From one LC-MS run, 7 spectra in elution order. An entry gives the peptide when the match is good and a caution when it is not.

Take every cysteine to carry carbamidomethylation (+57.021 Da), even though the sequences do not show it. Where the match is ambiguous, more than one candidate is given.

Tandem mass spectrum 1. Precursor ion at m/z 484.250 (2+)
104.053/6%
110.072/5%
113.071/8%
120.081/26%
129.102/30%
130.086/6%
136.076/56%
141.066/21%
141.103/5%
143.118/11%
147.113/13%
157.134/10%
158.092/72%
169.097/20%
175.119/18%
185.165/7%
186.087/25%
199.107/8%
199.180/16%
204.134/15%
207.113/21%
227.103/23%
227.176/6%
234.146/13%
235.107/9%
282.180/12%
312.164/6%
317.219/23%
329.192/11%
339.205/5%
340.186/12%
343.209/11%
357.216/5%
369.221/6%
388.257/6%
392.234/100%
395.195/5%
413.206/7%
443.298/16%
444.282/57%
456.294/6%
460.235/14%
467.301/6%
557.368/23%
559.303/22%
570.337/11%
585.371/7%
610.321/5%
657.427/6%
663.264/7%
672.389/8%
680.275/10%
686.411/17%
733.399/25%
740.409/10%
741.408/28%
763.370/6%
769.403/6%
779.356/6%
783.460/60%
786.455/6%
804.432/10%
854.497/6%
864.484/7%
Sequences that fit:
1) YAYNLPAR [fairly high]
Modifications: none
Intensity explained: 24%
Observed mass: 966.485 Da
Annotation: 136.076 -> Y immonium, 158.092 -> y1-NH3, 175.119 -> y1, 207.113 -> a2, 235.107 -> b2, 282.180 -> internal LPA, 343.209 -> y3, 456.294 -> y4, 570.337 -> y5, 733.399 -> y6, 804.432 -> y7
Further peaks fit a co-eluting peptide: NAPEIPISK (2+), giving 147.113 -> y1, 186.087 -> b2, 234.146 -> y2, 444.282 -> y4, 557.368 -> y5, 686.411 -> y6, 783.460 -> y7, 854.497 -> y8

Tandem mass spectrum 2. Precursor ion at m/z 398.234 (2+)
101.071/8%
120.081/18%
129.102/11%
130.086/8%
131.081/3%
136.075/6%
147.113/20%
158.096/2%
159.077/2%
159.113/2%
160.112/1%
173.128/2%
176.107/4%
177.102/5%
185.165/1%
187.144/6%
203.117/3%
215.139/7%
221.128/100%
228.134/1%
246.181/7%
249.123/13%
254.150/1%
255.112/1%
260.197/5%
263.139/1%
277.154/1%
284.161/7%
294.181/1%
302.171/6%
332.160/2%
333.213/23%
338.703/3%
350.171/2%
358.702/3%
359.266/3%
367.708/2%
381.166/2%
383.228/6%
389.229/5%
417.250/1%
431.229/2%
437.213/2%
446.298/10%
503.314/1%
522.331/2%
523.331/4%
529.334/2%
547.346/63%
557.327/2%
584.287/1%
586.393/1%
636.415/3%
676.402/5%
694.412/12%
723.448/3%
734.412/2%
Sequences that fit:
1) TFTISVK [fairly high]
Modifications: none
Intensity explained: 77%
Observed mass: 794.453 Da
Annotation: 120.081 -> F immonium, 129.102 -> y1-H2O, 130.086 -> y1-NH3, 147.113 -> y1, 215.139 -> y4-NH3(2+), 221.128 -> a2, 246.181 -> y2, 249.123 -> b2, 284.161 -> internal TIS-H2O, 302.171 -> internal TIS, 332.160 -> b3-H2O, 333.213 -> y3, 338.703 -> y6-H2O(2+), 350.171 -> b3, 389.229 -> precursor-H2O(2+), 446.298 -> y4, 529.334 -> y5-H2O, 547.346 -> y5, 676.402 -> y6-H2O, 694.412 -> y6

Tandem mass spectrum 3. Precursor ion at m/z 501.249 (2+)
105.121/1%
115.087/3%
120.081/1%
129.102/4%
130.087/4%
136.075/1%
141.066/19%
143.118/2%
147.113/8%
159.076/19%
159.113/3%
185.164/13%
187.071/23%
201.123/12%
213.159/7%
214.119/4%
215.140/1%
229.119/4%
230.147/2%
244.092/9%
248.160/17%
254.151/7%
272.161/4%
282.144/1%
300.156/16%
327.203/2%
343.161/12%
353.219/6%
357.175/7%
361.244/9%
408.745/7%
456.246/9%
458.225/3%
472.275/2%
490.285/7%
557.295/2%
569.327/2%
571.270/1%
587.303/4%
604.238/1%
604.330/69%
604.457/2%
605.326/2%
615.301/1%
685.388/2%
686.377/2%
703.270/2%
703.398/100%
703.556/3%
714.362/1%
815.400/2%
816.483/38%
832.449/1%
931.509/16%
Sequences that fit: unknown
Observed mass: 1000.483 Da
Some peaks fit a peptide that may have been co-isolated: ADIVNEITK (2+), giving 147.113 -> y1, 187.071 -> b2, 248.160 -> y2, 300.156 -> b3, 361.244 -> y3, 490.285 -> y4, 604.330 -> y5, 703.398 -> y6, 816.483 -> y7, 931.509 -> y8

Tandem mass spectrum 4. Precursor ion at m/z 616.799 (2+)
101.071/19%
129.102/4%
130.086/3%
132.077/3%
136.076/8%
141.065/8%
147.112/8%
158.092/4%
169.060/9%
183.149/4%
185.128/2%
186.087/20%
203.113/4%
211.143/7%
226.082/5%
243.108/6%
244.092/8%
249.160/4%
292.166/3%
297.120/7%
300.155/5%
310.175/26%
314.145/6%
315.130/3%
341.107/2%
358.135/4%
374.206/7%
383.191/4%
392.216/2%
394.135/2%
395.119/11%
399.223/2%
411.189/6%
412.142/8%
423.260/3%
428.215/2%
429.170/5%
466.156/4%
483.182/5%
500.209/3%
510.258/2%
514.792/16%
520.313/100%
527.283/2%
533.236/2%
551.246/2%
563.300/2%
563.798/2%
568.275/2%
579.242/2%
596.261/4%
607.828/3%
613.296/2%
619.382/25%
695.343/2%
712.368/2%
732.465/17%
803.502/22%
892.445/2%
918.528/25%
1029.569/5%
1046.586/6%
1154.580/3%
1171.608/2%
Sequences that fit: unassigned
Observed mass: 1231.583 Da
Some peaks fit a peptide that may have been co-isolated: ANQDALVPIYK (2+), giving 147.112 -> y1, 186.087 -> b2, 310.175 -> y2, 314.145 -> b3, 423.260 -> y3, 429.170 -> b4, 500.209 -> b5, 520.313 -> y4, 613.296 -> b6, 619.382 -> y5, 732.465 -> y6, 803.502 -> y7, 918.528 -> y8, 1046.586 -> y9

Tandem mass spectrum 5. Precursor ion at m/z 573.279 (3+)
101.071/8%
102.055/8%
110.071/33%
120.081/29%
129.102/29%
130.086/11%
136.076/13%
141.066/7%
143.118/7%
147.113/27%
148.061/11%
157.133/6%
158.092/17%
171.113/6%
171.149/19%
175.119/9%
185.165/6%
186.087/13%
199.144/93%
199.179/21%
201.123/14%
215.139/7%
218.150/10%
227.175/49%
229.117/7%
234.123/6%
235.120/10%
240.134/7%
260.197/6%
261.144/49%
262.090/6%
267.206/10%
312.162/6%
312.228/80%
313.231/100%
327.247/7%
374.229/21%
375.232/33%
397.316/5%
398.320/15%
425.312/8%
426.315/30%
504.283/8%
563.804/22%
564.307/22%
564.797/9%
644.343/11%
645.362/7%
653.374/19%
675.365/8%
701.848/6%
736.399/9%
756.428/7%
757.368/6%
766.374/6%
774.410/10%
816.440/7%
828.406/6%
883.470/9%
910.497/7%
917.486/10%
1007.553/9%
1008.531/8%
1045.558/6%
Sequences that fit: unidentified
Observed mass: 1716.815 Da

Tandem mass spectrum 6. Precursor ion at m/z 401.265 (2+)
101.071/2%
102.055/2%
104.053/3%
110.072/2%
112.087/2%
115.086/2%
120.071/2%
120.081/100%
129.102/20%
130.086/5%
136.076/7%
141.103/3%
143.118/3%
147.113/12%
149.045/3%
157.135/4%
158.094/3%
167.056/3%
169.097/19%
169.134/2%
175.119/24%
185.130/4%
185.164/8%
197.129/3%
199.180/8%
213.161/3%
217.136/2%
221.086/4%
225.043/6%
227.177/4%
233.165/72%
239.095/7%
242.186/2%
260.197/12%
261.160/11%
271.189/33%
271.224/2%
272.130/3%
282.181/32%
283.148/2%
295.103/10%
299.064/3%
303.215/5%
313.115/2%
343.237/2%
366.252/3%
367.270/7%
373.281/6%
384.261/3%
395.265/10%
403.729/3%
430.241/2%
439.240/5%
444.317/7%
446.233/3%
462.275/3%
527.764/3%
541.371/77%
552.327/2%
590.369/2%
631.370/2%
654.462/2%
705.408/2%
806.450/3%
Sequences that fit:
1) FLPAILK [fairly high]
Modifications: none
Intensity explained: 73%
Observed mass: 800.515 Da
Annotation: 120.081 -> F immonium, 129.102 -> y1-H2O, 130.086 -> y1-NH3, 141.103 -> internal PA-CO, 147.113 -> y1, 157.135 -> internal AI-CO, 169.097 -> internal PA, 185.130 -> internal AI, 199.180 -> internal IL-CO, 227.177 -> internal IL, 233.165 -> a2, 242.186 -> y2-H2O, 260.197 -> y2, 261.160 -> b2, 271.189 -> y5(2+), 282.181 -> internal LPA, 373.281 -> y3, 395.265 -> internal LPAI, 444.317 -> y4, 541.371 -> y5

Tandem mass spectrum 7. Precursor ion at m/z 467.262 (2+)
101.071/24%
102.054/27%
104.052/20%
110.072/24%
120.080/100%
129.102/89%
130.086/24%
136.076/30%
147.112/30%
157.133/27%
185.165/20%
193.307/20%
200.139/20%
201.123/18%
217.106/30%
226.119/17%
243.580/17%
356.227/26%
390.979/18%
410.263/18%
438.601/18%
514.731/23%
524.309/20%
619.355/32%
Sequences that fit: no peptide assigned
Observed mass: 932.509 Da

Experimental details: Proteolytic enzyme: trypsin. These are HCD spectra acquired on Orbitrap Exploris 480.